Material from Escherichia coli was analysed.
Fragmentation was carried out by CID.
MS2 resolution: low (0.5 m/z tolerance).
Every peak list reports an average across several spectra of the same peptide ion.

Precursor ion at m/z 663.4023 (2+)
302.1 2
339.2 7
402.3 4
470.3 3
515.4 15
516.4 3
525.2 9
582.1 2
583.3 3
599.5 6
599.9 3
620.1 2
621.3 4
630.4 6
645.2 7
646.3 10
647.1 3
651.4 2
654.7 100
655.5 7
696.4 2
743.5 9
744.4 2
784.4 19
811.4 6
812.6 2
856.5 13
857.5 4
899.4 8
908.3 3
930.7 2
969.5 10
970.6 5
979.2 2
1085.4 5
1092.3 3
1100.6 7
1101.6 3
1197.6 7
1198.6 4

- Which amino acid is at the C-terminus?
  R, that is, arginine.

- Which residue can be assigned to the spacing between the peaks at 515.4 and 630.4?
  The observed gap, 115.0, agrees with the residue mass of aspartate (D), 115.0.

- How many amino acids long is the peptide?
  11 residues in total.

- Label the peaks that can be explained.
  339.2 -> b3-H2O | 470.3 -> b4 | 515.4 -> y4 | 516.4 -> y4 iso1 | 583.3 -> b5 | 599.5 -> y10++ | 630.4 -> y5 | 654.7 -> precursor-H2O++ | 696.4 -> b6 | 743.5 -> y6 | 744.4 -> y6 iso1 | 811.4 -> b7 | 812.6 -> b7 iso1 | 856.5 -> y7 | 857.5 -> y7 iso1 | 908.3 -> b8-NH3 | 969.5 -> y8 | 970.6 -> y8 iso1 | 1100.6 -> y9 | 1101.6 -> y9 iso1 | 1197.6 -> y10 | 1198.6 -> y10 iso1

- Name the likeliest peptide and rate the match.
  KPMILLDNILR (high, 99%)

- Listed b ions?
  b4, b5, b6 and b7.

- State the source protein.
  Polyphosphate kinase (ppk, P0A7B1), residues 194 to 204.

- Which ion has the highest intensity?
  That's precursor-H2O++ at m/z 654.7, in other words the whole peptide after loss of water.

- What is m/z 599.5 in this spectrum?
  The ion at m/z 599.5 is y10++, corresponding to the last 10 residues (PMILLDNILR), charge 2+.